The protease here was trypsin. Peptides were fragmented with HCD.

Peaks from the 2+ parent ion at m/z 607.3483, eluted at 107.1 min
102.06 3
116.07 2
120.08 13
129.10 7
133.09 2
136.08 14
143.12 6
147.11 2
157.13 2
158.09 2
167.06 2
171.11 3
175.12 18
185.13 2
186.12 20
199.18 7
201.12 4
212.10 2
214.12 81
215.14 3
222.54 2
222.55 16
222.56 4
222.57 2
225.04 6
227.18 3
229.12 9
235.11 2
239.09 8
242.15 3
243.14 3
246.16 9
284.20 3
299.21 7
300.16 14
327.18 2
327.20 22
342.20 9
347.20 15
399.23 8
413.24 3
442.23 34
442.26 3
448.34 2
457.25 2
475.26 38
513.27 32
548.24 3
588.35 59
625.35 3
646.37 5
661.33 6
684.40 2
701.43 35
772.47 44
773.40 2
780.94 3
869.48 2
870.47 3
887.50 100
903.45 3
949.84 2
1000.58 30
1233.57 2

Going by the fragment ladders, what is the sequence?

The precursor at m/z 607.3483, charge 2+, has a neutral mass of 1212.682 Da.

y series from the C-terminal end, starting value H2O + H+ (19.018):
y1 175.12: +156.10 = R
y2 246.16: +71.04 = A
y3 347.20: +101.04 = T
y4 475.26: +128.06 = Q
y5 588.35: +113.09 = L/I
y6 701.43: +113.08 = L/I
y7 772.47: +71.04 = A
y8 887.50: +115.03 = D
y9 1000.58: +113.08 = L/I
How far from the last y ion to MH+? 213.11 = possibly G + R, or N + V

Stepping through the b ions from the N-terminus, beginning from a proton (1.007):
b2 214.12: +213.11 = possibly G + R, or N + V
b3 327.20: +113.08 = L/I
b4 442.23: +115.03 = D
b5 513.27: +71.04 = A

The steps fix [213.11 Da]LDALLQTAR, where a mass stands for residues that they leave open. Read L as L or I.

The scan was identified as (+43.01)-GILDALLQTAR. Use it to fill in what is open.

213.11: (+43.01)-GI, 213.111 by calculation
Calculated mass 1212.683 Da; observed 1212.682 Da.

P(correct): 99%
Assigned peaks: 157.13 = int. AL-CO; 158.09 = y1-NH3; 175.12 = y1; 185.13 = int. AL; 186.12 = a2; 199.18 = int. IL-CO; 201.12 = int. LD-CO; 214.12 = b2; 227.18 = int. IL; 229.12 = int. LD; 242.15 = int. LQ; 246.16 = y2; 299.21 = a3; 300.16 = int. LDA; 327.20 = b3; 342.20 = int. ILD; 347.20 = y3; 413.24 = int. ILDA; 442.23 = b4; 457.25 = y4-H2O; 475.26 = y4; 513.27 = b5; 588.35 = y5; 684.40 = y6-NH3; 701.43 = y6; 772.47 = y7; 869.48 = y8-H2O; 870.47 = y8-NH3; 887.50 = y8; 1000.58 = y9